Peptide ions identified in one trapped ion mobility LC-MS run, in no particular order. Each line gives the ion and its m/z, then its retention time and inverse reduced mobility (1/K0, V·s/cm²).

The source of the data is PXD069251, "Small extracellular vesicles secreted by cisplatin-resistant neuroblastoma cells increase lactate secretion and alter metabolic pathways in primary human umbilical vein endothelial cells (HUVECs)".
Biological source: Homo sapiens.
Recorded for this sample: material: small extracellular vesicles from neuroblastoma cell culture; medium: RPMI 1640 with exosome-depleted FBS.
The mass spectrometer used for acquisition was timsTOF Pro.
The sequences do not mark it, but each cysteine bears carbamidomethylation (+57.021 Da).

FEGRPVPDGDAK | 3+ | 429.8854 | 11.5 min | 0.774
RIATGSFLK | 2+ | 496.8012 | 17.2 min | 0.851
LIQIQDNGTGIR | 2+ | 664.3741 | 25.9 min | 0.937
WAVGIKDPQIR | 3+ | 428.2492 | 26.5 min | 0.721
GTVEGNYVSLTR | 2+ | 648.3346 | 23.7 min | 0.922
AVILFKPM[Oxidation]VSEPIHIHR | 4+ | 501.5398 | 30.0 min | 0.873
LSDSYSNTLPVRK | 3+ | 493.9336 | 18.7 min | 0.778
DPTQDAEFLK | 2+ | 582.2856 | 26.8 min | 0.876
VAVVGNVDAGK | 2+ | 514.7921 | 16.7 min | 0.835
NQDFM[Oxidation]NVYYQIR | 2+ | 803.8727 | 31.7 min | 1.016
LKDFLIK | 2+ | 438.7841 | 23.0 min | 0.790
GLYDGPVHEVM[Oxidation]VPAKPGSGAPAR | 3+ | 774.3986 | 24.6 min | 0.994
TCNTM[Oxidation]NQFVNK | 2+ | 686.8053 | 11.6 min | 0.954
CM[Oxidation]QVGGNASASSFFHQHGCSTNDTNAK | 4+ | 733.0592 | 18.2 min | 0.939
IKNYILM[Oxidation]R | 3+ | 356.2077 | 17.3 min | 0.711
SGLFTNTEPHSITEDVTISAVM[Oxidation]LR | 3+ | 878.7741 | 43.2 min | 1.069
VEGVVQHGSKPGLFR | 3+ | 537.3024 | 16.2 min | 0.795
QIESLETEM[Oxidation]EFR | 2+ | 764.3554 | 27.2 min | 0.990
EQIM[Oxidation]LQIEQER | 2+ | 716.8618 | 26.9 min | 0.982
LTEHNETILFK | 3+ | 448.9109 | 22.5 min | 0.743
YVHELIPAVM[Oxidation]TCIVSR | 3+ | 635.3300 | 34.0 min | 0.844
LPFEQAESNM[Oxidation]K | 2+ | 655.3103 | 19.9 min | 0.930
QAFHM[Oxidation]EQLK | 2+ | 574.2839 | 10.8 min | 0.914
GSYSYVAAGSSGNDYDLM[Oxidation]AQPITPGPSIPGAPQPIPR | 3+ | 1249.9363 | 42.3 min | 1.120
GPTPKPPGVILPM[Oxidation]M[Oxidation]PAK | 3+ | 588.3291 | 25.3 min | 0.927
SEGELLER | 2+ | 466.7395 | 16.1 min | 0.803
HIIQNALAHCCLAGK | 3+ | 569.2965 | 19.7 min | 0.861
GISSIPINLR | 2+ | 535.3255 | 33.7 min | 0.860
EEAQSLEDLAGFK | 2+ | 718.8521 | 36.5 min | 0.973
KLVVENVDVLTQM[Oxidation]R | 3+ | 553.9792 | 29.9 min | 0.855
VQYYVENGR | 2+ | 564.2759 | 18.6 min | 0.876
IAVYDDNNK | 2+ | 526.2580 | 13.5 min | 0.835
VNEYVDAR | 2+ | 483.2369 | 12.4 min | 0.812
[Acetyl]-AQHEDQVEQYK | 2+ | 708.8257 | 10.9 min | 0.963
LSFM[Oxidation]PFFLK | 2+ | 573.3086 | 48.3 min | 0.873
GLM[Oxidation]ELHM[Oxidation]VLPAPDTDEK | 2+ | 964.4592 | 29.0 min | 1.153
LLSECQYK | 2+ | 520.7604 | 14.9 min | 0.839
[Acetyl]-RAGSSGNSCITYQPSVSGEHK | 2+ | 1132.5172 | 28.1 min | 1.198
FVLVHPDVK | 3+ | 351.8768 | 23.5 min | 0.752
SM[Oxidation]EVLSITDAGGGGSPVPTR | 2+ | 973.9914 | 31.6 min | 1.133
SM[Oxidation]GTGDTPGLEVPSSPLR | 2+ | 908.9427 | 32.3 min | 1.086
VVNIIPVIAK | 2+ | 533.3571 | 38.5 min | 0.858
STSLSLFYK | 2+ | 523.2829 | 32.7 min | 0.834
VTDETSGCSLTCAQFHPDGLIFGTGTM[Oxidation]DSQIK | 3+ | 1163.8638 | 41.2 min | 1.093
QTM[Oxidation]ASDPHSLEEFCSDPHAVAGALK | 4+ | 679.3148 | 29.5 min | 0.944
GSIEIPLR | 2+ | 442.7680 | 29.0 min | 0.780
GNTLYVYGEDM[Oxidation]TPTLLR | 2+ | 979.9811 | 39.3 min | 1.141
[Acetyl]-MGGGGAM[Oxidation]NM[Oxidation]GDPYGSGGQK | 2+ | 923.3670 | 12.0 min | 1.062
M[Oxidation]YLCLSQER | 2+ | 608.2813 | 21.7 min | 0.902
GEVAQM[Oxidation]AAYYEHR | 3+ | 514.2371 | 14.9 min | 0.779
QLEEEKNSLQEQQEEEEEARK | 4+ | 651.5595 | 14.7 min | 0.889
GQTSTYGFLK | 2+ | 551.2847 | 24.4 min | 0.856
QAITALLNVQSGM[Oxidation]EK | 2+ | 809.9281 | 34.5 min | 1.046
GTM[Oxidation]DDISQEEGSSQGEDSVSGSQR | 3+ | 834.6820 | 16.0 min | 0.977
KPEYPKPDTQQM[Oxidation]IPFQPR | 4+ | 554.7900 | 23.1 min | 0.863
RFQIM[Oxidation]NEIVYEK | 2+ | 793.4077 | 25.9 min | 1.031
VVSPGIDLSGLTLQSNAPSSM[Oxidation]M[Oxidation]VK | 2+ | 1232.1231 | 42.0 min | 1.255